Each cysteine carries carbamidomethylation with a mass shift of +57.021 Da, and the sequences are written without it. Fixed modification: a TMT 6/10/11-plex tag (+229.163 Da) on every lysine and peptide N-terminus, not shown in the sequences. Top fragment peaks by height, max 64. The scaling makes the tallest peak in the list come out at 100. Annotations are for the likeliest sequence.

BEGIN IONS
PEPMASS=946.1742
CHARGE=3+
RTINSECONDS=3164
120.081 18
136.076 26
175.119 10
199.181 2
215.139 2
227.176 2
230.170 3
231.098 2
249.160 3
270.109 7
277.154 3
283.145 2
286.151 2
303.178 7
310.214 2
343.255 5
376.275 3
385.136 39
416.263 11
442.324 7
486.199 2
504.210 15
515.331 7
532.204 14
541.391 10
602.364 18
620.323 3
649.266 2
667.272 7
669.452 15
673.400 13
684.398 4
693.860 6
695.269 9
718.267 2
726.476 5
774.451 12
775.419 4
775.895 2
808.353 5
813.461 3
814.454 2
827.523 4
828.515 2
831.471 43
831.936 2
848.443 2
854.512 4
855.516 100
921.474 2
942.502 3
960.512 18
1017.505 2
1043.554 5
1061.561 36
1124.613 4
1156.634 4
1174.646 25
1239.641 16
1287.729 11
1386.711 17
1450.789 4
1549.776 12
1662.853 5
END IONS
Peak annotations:
175.12: y(1) +R
303.18: y(2) +Q
416.26: y(3) +L
515.33: y(4) +V
602.36: y(5) +S
673.40: y(6) +A
774.45: y(7) +T
831.47: y(8) +G
960.51: y(9) +E
1061.56: y(10) +T
1174.65: y(11) +I
1287.73: y(12) +I
1450.79: y(13) +Y
343.26: b(1) +I
442.32: b(2) +V
541.39: b(3) +V
669.45: b(4) +Q
726.48: b(5) +G
855.52: b(6) +E
1124.61: b(9) +PGD
1239.64: b(10) +D
1386.71: b(11) +F
1549.78: b(12) +Y
1662.85: b(13) +I
286.15: y(2)-NH3
813.46: y(8)-H2O
942.50: y(9)-H2O
1043.55: y(10)-H2O
1156.63: y(11)-H2O
848.44: y(15)-NH3²⁺
827.52: a(6)
199.18: internal II-CO
215.14: internal IT
227.18: internal II
231.10: internal TE
249.16: internal YI-CO
270.11: internal PGD
277.15: internal YI
385.14: internal PGDD
532.20: internal PGDDF
695.27: internal PGDDFY
120.08: immonium F
136.08: immonium Y
230.17: tag ion
Possible identities:
1. IVVQGEPGDDFYIITEGTASVLQR - secure, 99%
PTMs: only the fixed ones | Elemental formula: C124[13C]4H203N30[15N]O41 | Monoisotopic mass: 2835.4857 Da | Intensity explained: 88% | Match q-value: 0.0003 | Protein: cAMP-dependent protein kinase type I-beta regulatory subunit (Prkar1b, P81377) | Position in protein: 282-305 | Protein's organism: Rattus norvegicus | Neutral mass: 2835.501 Da | Order taken from the database: P7-D9

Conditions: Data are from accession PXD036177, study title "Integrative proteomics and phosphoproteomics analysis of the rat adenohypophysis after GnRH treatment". The sample material stems from Rattus norvegicus. The study asks how gonadotropin-releasing hormone (GnRH) stimulation changes protein abundance and protein phosphorylation in the rat adenohypophysis, in relation to FSH synthesis and secretion. Male rats received a GnRH analog (gonadorelin) or served as negative controls, three pooled replicates per group. Samples were TMT-labelled, combined, fractionated by high-pH HPLC and analysed for the proteome and an IMAC-enriched phosphoproteome. Experimental condition: material: adenohypophysis; multiplexed conditions: negative control and GnRH (gonadorelin) treated. Proteins were digested with trypsin. Mass spectrometer Q Exactive HF, fragmentation HCD.